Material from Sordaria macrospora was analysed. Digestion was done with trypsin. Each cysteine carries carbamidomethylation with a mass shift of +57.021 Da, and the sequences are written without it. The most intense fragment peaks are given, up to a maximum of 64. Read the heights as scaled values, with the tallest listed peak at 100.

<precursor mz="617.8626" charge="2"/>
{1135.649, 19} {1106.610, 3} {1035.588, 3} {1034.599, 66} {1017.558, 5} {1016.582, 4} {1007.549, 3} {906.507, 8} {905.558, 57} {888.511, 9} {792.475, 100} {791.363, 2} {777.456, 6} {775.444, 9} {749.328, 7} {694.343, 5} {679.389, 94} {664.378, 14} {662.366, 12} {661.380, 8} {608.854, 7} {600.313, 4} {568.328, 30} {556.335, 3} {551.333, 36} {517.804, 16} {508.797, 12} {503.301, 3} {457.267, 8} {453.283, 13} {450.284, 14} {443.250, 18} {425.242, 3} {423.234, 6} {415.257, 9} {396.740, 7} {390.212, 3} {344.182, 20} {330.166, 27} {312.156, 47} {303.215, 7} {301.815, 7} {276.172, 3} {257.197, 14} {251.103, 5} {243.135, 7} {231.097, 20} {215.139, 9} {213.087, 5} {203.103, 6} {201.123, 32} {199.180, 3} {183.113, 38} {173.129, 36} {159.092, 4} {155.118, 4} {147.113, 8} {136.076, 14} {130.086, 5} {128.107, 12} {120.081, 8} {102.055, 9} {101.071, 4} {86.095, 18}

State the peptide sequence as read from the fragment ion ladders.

The precursor ion (m/z 617.8626, charge 2+) has a neutral mass of 1233.711 Da.

Start at 19.018 (water plus a proton) and follow the y series from the C-terminus:
y1 147.113: +128.095 = K
y2 303.215: +156.102 = R
y3 450.284: +147.069 = F
y4 551.333: +101.049 = T
y5 679.389: +128.056 = Q
y6 792.475: +113.086 = L/I
y7 905.558: +113.083 = L/I
y8 1034.599: +129.041 = E
y9 1135.649: +101.050 = T
From the final y ion to the whole peptide (MH+): 99.07 = V

Starting from a proton (1.007), the b series reads from the N-terminus:
b2 201.123: +200.116 = maybe L/I + S, or T + V; order not shown
b3 330.166: +129.043 = E
b4 443.250: +113.084 = L/I
b5 556.335: +113.085 = L/I

Record: peptide VTELLQTFRK, matched; mass 1233.708 Da, calculated. The steps do not tell L from I, so the letters chosen there are not shown by the ladders.

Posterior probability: 0.99
Ion assignments:
ion	m/z
y6	792.475
y5	679.389
y8	1034.599
y7	905.558
b3-18	312.156
b2-18	183.113
a2	173.129
y4	551.333
b2	201.123
y9(2+)	568.328
b3	330.166
internal-TEL	344.182
internal-TE	231.097
y9	1135.649
L/I immonium	86.095
b4	443.250
y8(2+)	517.804
y3	450.284
y7(2+)	453.283
y5-17	662.366
y8-18(2+)	508.797
internal-EL-28	215.139
a4	415.257
E immonium	102.055
y6-17	775.444
F immonium	120.081
y1	147.113
y5-18	661.380
internal-TELL	457.267
parent-18(2+)	608.854
y6(2+)	396.740
internal-EL	243.135
y2	303.215
internal-TE-28	203.103
internal-TE-18	213.087
y1-17	130.086
Q immonium	101.071
y8-18	1016.582
b4-18	425.242
b5	556.335